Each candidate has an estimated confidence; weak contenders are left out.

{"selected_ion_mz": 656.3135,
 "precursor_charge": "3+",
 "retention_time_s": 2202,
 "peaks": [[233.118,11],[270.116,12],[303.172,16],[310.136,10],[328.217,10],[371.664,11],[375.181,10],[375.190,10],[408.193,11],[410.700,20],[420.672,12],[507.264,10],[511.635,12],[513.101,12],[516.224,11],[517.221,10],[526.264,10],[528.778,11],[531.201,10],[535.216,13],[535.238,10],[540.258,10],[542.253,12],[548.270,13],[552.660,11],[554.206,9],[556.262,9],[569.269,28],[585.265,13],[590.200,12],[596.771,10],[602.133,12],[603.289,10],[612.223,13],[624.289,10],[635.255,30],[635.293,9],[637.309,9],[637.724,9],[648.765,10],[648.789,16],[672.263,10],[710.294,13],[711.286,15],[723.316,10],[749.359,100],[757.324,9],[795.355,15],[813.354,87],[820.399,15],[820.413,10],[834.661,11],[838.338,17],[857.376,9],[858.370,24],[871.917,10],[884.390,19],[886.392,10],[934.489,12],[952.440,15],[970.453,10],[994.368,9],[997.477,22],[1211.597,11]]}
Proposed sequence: PETNQWTLIAPM[Oxidation]HEQR
Match confidence: 95%
Mods: oxidation on M12 | Molecular formula: C85H131N25O27S | Monoisotopic mass: 1965.9367 Da | Intensity explained: 38% | Precursor neutral mass: 1965.919 Da | Peptide ends: one end was not made by the enzyme | Order taken from the database: P1-T3, N4-W6, P11-M12, H13-E14, Q15-R16
Assignments: 303.17 = y2, 569.27 = y4, 813.35 = y6, 884.39 = y7, 997.48 = y8, 1211.60 = y10, 820.40 = y13++, 857.38 = b7, 970.45 = b8, 749.36 = y6-CH4SO, 795.36 = y6-H2O, 310.14 = b3-H2O, 952.44 = b8-H2O, 328.22 = TLI internal

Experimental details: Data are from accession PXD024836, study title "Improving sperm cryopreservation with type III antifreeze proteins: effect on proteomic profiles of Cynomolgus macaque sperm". Digestion enzyme: trypsin. Measured on timsTOF Pro.